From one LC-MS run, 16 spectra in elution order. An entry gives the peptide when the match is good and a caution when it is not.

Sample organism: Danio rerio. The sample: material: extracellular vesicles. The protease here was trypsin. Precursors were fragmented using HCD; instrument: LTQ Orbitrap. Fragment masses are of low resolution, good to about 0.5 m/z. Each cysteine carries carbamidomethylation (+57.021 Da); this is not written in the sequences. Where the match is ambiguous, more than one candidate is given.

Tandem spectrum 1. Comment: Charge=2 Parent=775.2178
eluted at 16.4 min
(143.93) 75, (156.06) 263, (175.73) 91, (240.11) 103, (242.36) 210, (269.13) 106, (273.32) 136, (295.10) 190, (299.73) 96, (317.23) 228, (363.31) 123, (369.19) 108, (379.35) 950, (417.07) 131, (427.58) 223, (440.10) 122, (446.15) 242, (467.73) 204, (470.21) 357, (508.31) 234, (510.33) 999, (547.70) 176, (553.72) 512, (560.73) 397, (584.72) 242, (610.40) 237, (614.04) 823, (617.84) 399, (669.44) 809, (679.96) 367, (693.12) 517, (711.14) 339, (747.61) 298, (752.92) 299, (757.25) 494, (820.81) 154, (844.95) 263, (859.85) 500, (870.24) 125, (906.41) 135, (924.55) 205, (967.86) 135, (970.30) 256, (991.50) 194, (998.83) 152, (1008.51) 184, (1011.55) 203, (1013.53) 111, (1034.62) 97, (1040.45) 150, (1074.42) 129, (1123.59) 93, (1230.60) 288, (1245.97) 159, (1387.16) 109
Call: no reliable match

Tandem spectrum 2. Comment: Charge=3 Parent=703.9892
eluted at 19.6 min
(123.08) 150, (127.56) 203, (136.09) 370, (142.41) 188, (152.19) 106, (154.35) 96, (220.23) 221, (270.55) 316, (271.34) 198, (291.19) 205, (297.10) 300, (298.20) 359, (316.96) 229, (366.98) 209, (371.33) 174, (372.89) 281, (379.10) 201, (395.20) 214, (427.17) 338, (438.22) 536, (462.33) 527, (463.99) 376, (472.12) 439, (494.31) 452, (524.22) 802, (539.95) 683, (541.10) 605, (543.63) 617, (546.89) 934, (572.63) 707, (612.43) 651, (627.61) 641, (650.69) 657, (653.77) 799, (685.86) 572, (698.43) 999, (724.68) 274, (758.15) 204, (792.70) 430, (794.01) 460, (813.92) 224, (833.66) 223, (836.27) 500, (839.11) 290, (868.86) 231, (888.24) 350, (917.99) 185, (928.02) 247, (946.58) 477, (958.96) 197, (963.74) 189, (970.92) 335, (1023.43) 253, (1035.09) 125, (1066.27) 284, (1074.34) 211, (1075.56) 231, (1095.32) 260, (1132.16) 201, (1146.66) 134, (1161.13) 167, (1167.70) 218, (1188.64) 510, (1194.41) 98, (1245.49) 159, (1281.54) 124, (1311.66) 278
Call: not identified

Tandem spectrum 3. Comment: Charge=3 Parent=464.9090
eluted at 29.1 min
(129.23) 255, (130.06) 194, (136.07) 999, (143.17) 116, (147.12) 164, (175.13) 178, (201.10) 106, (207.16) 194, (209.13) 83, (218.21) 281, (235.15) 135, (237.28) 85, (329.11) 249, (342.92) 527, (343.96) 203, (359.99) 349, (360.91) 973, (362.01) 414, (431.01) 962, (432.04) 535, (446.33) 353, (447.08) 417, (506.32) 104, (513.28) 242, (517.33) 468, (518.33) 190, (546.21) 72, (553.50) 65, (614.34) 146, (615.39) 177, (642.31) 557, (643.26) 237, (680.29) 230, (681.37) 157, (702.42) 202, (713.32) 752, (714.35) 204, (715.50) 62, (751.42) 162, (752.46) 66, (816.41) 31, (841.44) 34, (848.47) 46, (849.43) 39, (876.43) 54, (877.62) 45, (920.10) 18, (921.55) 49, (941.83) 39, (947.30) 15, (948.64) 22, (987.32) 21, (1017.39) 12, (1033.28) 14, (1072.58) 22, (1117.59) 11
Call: VRGEAEAYAVEAK
Assignment confidence: 0.95
Formula: C60H97N17O21
Interpreted peaks: 136.07 is imm Y, 147.12 is y1, 201.10 is y2-NH3, 218.21 is y2, 329.11 is y3-H2O, 446.33 is y4, 513.28 is b5, 517.33 is y5, 518.33 is y5 M+1, 642.31 is b6, 643.26 is b6 M+1, 680.29 is y6, 713.32 is b7, 714.35 is b7 M+1, 751.42 is y7, 752.46 is y7 M+1, 848.47 is a8, 876.43 is b8

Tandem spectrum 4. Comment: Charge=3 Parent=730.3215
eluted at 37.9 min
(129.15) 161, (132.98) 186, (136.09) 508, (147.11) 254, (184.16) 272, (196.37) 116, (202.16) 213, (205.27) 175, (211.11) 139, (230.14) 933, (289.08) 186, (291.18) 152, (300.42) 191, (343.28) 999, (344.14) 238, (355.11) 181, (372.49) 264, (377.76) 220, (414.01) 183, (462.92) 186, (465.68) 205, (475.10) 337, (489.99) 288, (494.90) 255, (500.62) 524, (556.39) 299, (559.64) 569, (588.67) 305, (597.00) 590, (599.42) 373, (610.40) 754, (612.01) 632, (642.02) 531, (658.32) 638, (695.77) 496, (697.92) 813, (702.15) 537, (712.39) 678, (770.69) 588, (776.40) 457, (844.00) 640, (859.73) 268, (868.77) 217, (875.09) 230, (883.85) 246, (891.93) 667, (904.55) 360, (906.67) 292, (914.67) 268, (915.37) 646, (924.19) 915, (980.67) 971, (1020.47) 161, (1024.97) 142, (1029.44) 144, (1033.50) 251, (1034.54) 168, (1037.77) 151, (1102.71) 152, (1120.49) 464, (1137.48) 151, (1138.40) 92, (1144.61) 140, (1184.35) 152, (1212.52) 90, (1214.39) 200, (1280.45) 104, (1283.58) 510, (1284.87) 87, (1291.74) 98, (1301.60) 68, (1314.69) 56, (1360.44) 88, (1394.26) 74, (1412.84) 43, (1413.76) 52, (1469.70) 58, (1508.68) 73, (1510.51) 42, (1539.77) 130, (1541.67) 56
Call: NDLCM[+15.9949]AGQYSEQDGESLKK
Assignment confidence: 0.99
Formula: C88H141N25O36S2
Interpreted peaks: 129.15 is y1-H2O, 136.09 is imm Y, 147.11 is y1, 202.16 is a2, 230.14 is b2, 343.28 is b3, 475.10 is y4, 770.69 is y14++, 776.40 is y7, 844.00 is y15++, 904.55 is y8, 924.19 is y16++, 980.67 is y17++, 1033.50 is y9, 1034.54 is y9 M+1, 1120.49 is y10, 1283.58 is y11, 1413.76 is b12, 1510.51 is b13-H2O, 1539.77 is y14

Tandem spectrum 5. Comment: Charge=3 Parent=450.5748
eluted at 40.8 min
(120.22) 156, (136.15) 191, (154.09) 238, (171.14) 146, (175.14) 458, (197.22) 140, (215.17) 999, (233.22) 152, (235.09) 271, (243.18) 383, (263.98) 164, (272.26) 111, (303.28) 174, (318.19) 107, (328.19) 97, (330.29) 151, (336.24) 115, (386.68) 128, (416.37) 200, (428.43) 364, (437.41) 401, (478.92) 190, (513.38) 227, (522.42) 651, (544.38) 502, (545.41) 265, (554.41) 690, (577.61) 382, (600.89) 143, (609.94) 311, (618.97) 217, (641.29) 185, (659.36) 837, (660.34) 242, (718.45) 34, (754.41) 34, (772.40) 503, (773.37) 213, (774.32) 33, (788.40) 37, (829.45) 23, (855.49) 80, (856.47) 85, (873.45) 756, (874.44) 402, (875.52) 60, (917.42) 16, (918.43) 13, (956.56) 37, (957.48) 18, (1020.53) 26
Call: LESM[+15.9949]TLDQLKR
Assignment confidence: 0.99
Formula: C56H100N16O20S
Interpreted peaks: 175.14 is y1, 215.17 is a2, 243.18 is b2, 303.28 is y2, 330.29 is y5++ or b3, 386.68 is y6++, 416.37 is y3, 428.43 is y7-H2O++, 437.41 is y7++, 544.38 is y4, 554.41 is y9++, 618.97 is y10++, 659.36 is y5, 660.34 is y5 M+1, 754.41 is y6-H2O, 772.40 is y6, 773.37 is y6 M+1, 788.40 is b7-H2O, 855.49 is y7-H2O, 856.47 is y7-NH3, 873.45 is y7, 874.44 is y7 M+1, 917.42 is b8-NH3, 1020.53 is y8

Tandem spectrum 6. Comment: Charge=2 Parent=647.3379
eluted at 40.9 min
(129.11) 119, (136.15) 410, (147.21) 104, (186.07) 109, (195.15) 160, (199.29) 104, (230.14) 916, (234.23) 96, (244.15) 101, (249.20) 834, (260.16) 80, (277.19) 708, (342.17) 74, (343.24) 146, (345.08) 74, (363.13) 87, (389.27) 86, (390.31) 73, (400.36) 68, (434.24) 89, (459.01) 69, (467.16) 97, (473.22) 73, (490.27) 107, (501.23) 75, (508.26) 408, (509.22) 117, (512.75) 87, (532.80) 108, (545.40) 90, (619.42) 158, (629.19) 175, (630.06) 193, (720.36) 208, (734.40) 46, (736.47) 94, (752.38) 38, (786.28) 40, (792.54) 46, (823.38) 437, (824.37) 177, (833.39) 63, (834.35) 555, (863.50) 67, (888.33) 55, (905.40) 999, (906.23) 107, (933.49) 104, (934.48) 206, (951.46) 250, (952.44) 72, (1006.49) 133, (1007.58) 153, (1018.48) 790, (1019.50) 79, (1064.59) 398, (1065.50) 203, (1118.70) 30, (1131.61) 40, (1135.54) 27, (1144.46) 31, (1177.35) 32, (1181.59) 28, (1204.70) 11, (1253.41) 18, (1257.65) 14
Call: TQIQSVEPYTK
Assignment confidence: 0.95
Formula: C57H92N14O20
Interpreted peaks: 129.11 is y1-H2O, 136.15 is imm Y, 147.21 is y1, 230.14 is b2, 343.24 is b3, 490.27 is y4-H2O, 508.26 is y4, 509.22 is y4 M+1, 532.80 is y9++, 736.47 is y6, 786.28 is b7, 823.38 is y7, 824.37 is y7 M+1, 933.49 is y8-H2O, 934.48 is y8-NH3, 951.46 is y8, 952.44 is y8 M+1, 1064.59 is y9, 1065.50 is y9 M+1

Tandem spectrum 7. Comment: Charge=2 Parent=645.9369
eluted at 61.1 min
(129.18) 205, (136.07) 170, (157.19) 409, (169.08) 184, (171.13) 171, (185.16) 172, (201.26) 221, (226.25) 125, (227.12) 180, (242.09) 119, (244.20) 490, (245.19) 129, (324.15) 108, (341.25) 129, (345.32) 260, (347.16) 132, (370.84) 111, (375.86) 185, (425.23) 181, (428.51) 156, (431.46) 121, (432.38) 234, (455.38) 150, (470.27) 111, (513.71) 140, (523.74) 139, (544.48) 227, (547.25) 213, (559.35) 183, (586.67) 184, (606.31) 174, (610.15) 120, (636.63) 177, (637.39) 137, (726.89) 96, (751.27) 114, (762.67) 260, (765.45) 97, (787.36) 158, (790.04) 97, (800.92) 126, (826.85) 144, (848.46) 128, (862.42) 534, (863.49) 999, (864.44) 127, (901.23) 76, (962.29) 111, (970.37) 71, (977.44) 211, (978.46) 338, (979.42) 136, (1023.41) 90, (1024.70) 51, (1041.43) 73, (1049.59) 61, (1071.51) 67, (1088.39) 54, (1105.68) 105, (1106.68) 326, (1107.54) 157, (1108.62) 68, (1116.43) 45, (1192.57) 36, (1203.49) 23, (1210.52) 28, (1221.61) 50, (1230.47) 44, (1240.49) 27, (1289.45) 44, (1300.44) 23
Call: none found

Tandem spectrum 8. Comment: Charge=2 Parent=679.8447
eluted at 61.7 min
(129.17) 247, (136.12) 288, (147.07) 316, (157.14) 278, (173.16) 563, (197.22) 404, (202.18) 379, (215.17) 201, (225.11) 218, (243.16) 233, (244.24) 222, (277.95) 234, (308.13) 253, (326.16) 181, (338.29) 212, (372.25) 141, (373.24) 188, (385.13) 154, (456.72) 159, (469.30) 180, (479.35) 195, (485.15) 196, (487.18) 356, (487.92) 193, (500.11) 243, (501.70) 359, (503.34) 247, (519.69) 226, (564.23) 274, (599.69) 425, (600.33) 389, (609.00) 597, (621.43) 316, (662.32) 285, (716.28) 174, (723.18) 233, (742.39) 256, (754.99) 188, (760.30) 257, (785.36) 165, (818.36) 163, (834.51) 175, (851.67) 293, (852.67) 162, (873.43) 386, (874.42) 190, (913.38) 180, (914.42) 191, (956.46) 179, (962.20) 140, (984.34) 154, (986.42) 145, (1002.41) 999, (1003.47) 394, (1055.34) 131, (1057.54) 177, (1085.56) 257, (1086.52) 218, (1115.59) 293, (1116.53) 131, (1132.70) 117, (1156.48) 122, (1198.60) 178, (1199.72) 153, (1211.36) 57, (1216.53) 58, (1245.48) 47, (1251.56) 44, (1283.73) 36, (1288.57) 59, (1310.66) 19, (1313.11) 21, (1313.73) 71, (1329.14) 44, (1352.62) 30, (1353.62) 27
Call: ELFPAAIEDEPK
Assignment confidence: 0.50
Interpreted peaks: 129.17 is y1-H2O, 147.07 is y1, 215.17 is a2, 225.11 is b2-H2O, 243.16 is b2, 372.25 is b3-H2O, 373.24 is y3, 469.30 is b4-H2O, 485.15 is y9++, 487.18 is b4, 742.39 is b7, 986.42 is b9, 1115.59 is b10, 1211.36 is y11-H2O

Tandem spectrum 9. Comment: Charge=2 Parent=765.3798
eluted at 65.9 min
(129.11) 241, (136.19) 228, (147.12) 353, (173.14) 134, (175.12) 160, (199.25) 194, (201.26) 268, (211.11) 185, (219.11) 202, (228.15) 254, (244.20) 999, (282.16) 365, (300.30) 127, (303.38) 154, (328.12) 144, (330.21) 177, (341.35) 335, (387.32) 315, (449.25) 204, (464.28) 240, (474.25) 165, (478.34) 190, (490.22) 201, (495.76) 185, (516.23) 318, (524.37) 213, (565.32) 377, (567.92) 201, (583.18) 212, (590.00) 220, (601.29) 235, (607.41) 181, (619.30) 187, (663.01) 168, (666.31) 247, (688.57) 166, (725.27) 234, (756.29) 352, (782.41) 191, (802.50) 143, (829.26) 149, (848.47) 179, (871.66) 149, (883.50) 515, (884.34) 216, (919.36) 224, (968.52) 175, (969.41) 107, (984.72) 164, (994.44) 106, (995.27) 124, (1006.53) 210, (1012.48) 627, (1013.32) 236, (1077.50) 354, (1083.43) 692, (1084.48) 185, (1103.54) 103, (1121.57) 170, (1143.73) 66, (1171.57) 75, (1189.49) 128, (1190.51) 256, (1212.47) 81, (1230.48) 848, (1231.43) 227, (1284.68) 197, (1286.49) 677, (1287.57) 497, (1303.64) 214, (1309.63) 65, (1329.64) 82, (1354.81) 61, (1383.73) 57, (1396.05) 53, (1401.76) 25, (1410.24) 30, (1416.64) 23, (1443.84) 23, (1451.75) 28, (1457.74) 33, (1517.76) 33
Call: LSVFAETYENQTK
Assignment confidence: 0.99
Formula: C68H104N16O24
Interpreted peaks: 129.11 is y1-H2O, 136.19 is imm Y, 147.12 is y1, 173.14 is a2, 201.26 is b2, 282.16 is b3-H2O, 300.30 is b3, 490.22 is y4, 601.29 is y5-H2O, 619.30 is y5, 756.29 is precursor-H2O++, 782.41 is y6, 883.50 is y7, 884.34 is y7 M+1, 994.44 is y8-H2O, 1012.48 is y8, 1013.32 is y8 M+1, 1083.43 is y9, 1084.48 is y9 M+1, 1212.47 is y10-H2O, 1230.48 is y10, 1231.43 is y10 M+1, 1329.64 is y11, 1383.73 is b12, 1416.64 is y12

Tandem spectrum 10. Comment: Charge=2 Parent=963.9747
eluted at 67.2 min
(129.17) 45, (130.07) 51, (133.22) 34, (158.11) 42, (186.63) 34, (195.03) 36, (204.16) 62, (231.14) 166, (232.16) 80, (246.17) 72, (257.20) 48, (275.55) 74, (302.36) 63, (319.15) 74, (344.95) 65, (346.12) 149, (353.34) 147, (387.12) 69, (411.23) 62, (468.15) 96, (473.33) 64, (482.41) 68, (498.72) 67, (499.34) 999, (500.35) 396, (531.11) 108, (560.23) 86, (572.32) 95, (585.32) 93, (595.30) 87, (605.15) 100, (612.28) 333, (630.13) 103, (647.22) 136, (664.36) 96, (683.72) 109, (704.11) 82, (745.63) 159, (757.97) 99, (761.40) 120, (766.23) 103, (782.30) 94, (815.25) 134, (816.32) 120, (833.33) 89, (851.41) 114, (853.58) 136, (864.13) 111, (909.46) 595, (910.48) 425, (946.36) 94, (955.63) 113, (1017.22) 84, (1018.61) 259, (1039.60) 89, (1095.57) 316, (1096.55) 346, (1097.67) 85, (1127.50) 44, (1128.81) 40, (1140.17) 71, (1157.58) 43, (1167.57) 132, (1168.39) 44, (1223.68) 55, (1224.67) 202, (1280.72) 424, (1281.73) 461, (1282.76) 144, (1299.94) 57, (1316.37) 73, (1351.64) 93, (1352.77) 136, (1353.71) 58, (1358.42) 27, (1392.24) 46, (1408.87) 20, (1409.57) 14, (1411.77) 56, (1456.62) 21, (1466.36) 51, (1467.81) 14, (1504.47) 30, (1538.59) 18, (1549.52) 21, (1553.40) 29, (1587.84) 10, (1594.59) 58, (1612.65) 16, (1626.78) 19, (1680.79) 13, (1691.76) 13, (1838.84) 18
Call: VMACNAGGAGEPAEIPGVVK
Assignment confidence: 0.99
Formula: C81H135N23O27S2
Interpreted peaks: 129.17 is y1-H2O, 130.07 is y1-NH3, 231.14 is b2, 246.17 is y2, 302.36 is b3, 482.41 is y5-NH3, 499.34 is y5, 500.35 is y5 M+1, 595.30 is y6-NH3, 612.28 is y6, 630.13 is b6-NH3, 647.22 is b6, 704.11 is b7, 761.40 is b8, 815.25 is b9-NH3, 909.46 is y9, 910.48 is y9 M+1, 1018.61 is b11, 1095.57 is y11, 1223.68 is y13, 1280.72 is y14, 1351.64 is y15, 1411.77 is b15-NH3

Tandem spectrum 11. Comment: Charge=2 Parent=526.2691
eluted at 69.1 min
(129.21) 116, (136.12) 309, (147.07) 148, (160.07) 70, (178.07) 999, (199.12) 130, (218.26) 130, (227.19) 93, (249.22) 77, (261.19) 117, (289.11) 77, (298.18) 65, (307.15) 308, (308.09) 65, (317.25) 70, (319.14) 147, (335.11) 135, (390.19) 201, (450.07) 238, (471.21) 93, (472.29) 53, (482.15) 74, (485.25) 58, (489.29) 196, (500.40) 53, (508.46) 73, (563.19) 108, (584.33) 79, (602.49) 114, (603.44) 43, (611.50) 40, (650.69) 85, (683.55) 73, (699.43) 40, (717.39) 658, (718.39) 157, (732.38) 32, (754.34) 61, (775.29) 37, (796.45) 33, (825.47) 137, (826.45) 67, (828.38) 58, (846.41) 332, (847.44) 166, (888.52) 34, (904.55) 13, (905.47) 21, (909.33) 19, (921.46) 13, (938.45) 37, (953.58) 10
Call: ILM[+15.9949]DLDSTK
Assignment confidence: 0.70
Interpreted peaks: 129.21 is y1-H2O, 147.07 is y1, 199.12 is a2, 227.19 is b2, 317.25 is y3-H2O, 335.11 is y3, 450.07 is y4, 471.21 is b4-H2O, 489.29 is b4, 563.19 is y5, 584.33 is b5-H2O, 602.49 is b5, 603.44 is b5 M+1, 699.43 is b6-H2O, 717.39 is b6, 718.39 is b6 M+1, 825.47 is y7, 826.45 is y7 M+1, 905.47 is b8, 921.46 is y8-NH3, 938.45 is y8

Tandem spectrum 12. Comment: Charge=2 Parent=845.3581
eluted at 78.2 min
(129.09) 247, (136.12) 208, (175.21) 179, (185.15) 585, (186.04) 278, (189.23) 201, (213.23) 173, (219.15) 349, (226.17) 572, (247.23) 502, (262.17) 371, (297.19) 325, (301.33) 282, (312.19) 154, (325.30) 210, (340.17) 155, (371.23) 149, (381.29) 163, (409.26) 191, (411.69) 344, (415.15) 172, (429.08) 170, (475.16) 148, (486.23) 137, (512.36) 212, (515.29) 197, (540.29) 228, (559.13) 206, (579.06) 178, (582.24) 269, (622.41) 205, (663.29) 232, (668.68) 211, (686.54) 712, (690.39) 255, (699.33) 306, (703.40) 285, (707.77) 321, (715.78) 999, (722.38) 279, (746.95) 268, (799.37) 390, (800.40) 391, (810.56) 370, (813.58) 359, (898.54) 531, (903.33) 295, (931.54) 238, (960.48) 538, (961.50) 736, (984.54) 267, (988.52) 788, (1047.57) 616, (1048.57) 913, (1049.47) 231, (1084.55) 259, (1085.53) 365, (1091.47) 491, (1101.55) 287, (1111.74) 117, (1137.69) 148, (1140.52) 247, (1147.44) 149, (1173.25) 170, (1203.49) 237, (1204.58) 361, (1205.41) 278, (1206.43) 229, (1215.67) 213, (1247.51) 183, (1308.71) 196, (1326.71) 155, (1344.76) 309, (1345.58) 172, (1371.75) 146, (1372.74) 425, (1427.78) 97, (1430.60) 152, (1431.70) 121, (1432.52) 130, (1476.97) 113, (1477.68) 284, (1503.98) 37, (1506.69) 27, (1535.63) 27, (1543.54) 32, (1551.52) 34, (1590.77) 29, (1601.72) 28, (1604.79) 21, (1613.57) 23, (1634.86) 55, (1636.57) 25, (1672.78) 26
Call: MGAPQNGMAEYMFDK
Assignment confidence: 0.98
Formula: C72H108N18O23S3
Interpreted peaks: 129.09 is y1-H2O, 136.12 is imm Y, 189.23 is b2, 262.17 is y2, 409.26 is y3, 540.29 is y4, 582.24 is b6-NH3, 703.40 is y5, 715.78 is y12++, 903.33 is y7, 1091.47 is y9, 1430.60 is y12, 1431.70 is y12 M+1, 1543.54 is b14

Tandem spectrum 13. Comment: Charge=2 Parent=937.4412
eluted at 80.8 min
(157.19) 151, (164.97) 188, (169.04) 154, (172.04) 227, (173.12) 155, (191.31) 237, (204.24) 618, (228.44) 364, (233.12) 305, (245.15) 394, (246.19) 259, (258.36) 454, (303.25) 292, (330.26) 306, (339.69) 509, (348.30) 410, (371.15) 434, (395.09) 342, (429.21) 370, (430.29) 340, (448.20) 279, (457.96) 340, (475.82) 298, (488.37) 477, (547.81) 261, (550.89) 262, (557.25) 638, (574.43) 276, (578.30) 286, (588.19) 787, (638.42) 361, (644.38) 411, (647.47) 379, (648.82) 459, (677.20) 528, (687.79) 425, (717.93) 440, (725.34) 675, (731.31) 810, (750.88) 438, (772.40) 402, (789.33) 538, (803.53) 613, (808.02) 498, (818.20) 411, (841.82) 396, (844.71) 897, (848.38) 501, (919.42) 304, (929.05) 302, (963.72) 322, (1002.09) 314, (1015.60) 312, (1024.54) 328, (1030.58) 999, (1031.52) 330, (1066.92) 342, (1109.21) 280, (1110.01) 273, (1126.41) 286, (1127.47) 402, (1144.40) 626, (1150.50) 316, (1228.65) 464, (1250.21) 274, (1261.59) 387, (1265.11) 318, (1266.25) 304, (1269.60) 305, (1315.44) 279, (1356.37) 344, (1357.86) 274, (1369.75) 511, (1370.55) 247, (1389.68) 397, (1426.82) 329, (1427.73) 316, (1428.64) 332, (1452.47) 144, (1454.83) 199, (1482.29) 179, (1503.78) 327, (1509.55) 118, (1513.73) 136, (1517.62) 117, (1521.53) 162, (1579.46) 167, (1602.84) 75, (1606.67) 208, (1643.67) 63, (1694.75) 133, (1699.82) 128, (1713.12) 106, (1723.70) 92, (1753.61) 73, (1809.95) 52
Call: CASEGPELWISSPSTPR
Assignment confidence: 0.99
Formula: C80H124N22O28S
Interpreted peaks: 157.19 is y1-H2O, 204.24 is a2, 448.20 is b4, 557.25 is y5, 574.43 is a6, 644.38 is y6, 731.31 is b7 or y7, 844.71 is y8, 1030.58 is y9, 1031.52 is y9 M+1, 1369.75 is y12, 1426.82 is y13, 1427.73 is y13 M+1, 1602.84 is b15, 1699.82 is b16

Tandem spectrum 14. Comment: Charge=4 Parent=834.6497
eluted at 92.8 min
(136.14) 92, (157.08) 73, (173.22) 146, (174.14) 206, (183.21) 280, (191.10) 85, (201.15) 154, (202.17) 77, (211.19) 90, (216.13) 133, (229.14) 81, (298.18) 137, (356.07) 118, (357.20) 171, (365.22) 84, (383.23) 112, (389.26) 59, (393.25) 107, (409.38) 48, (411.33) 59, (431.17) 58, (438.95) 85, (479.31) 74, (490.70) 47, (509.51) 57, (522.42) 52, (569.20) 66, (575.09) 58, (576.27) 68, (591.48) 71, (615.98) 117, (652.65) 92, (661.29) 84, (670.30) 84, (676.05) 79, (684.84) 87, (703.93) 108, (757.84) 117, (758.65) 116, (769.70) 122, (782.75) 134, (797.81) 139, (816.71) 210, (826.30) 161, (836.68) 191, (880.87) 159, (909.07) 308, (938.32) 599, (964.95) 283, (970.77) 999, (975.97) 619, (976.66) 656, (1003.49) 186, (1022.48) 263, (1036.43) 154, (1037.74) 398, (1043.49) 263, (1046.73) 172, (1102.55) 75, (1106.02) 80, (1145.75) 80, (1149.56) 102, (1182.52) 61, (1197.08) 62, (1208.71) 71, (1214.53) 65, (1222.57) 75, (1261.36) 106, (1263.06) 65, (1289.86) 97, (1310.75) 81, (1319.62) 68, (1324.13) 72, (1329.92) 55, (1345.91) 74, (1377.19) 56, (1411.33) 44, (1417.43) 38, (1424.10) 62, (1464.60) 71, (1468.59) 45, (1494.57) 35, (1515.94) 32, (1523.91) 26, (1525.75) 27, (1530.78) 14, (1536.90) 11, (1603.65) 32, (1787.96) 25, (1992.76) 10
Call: no confident match

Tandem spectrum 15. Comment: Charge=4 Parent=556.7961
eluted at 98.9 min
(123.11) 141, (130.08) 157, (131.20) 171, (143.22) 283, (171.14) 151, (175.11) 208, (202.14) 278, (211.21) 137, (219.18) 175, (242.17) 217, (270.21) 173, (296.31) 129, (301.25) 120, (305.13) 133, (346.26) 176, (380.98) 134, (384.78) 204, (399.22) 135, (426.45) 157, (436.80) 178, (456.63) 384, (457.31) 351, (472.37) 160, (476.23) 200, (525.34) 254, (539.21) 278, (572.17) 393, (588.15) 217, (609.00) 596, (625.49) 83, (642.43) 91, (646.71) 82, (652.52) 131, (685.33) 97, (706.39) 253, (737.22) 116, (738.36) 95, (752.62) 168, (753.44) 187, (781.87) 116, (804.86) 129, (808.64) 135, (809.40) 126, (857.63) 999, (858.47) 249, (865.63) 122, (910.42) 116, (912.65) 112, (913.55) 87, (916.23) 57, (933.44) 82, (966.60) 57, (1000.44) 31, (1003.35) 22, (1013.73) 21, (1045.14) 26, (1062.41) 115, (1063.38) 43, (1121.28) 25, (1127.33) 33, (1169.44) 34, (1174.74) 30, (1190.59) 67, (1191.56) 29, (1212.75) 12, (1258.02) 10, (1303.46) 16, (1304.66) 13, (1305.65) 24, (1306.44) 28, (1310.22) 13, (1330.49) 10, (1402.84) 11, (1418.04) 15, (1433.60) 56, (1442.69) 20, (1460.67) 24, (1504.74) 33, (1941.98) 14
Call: GLVLQPLAELKEETDFEHR
Assignment confidence: 0.98
Formula: C99H158N26O32
Interpreted peaks: 143.22 is a2, 171.14 is b2, 175.11 is y1, 242.17 is a3, 270.21 is b3, 572.17 is y14+++, 588.15 is y4, 609.00 is y15-H2O+++ or y15-NH3+++, 652.52 is y10++ or y16+++, 685.33 is y5-H2O or y17+++, 752.62 is y12++ or b14-H2O++, 857.63 is y14++, 912.65 is y15-H2O++, 916.23 is y7-NH3, 933.44 is y7, 1062.41 is y8, 1063.38 is y8 M+1, 1190.59 is y9, 1191.56 is y9 M+1, 1504.74 is b14-NH3

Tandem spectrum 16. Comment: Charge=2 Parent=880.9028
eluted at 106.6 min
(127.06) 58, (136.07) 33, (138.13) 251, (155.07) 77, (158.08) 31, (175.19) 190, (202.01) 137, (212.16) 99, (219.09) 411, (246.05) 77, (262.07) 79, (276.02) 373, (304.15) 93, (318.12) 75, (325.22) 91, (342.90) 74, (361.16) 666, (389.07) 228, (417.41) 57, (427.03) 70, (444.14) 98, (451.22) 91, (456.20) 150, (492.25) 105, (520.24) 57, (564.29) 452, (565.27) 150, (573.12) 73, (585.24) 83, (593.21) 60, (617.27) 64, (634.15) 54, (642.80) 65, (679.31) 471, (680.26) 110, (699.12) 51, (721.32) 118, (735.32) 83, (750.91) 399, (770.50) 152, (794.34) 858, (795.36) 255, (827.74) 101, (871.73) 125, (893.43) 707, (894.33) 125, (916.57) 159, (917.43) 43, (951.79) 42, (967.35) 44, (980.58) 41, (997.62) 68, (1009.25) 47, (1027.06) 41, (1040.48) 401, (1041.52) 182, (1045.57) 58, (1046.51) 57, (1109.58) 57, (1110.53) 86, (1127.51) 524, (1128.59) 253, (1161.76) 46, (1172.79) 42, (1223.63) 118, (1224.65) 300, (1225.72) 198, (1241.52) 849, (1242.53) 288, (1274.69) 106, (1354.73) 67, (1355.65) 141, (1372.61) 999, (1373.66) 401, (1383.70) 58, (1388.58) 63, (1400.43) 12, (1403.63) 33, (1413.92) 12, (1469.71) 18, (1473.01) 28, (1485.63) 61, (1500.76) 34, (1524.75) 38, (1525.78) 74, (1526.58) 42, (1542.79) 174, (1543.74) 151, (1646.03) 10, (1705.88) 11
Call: no reliable match